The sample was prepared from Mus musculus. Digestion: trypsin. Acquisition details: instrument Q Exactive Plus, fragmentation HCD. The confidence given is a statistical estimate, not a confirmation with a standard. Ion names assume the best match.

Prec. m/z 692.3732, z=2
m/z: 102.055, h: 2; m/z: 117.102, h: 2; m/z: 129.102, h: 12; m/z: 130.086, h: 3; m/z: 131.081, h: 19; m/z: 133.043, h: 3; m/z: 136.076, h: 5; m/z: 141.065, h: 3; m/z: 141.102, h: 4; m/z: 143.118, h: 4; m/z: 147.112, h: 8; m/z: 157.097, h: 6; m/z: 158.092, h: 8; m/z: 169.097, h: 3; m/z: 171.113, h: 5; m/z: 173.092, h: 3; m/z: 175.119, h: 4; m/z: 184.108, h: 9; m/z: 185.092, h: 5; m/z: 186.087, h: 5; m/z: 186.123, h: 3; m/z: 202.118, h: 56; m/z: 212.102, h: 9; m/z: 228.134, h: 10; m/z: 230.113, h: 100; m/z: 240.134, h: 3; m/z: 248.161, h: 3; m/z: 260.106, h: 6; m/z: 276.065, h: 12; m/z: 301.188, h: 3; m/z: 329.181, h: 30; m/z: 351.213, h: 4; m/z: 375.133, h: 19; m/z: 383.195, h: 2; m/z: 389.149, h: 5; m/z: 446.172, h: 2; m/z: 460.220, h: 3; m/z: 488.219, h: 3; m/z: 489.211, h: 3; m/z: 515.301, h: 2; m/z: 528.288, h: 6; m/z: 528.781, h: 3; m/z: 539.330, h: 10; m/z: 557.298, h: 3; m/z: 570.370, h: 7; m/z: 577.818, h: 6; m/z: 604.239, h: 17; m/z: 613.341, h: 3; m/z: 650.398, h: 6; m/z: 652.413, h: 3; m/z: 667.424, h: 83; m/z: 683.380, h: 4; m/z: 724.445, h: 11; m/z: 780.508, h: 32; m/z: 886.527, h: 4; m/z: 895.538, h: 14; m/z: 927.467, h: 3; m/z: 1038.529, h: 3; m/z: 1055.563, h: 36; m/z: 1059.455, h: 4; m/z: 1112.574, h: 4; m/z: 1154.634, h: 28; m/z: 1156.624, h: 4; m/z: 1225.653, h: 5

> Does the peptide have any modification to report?
Yes. What should be reported: carbamidomethylation on the N-terminus and carbamidomethylation on C4.

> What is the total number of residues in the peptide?
12 residues in total.

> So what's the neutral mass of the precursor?
1382.732 Da; that is (m/z − 1.00728) times 2.

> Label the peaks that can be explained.
147.112 is y1, 570.370 is y5, 667.424 is y6, 780.508 is y7, 895.538 is y8, 1055.563 is y9, 528.288 is y9^2+, 1154.634 is y10, 577.818 is y10^2+, 613.341 is y11^2+, 230.113 is b2, 329.181 is b3, 489.211 is b4, 604.239 is b5, 129.102 is y1-H2O, 130.086 is y1-NH3, 650.398 is y6-NH3, 1038.529 is y9-NH3, 212.102 is b2-H2O, 131.081 is a1, 202.118 is a2, 301.188 is a3, 143.118 is internal AV-CO, 171.113 is internal AV, 260.106 is internal VC(+57.02), 276.065 is internal C(+57.02)D, 351.213 is internal PPR, 375.133 is internal VC(+57.02)D, 389.149 is internal C(+57.02)DI, 446.172 is internal AVC(+57.02)D, 488.219 is internal VC(+57.02)DI, 133.043 is imm(C(cam))

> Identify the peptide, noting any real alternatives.
(+57.02)-TAVC(+57.02)DIPPRGLK
Match probability: 85%

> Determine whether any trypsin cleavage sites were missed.
Uncut after R9; total 1.

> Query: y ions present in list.
y1, y5, y6, y7, y8, y9, y10 and y11.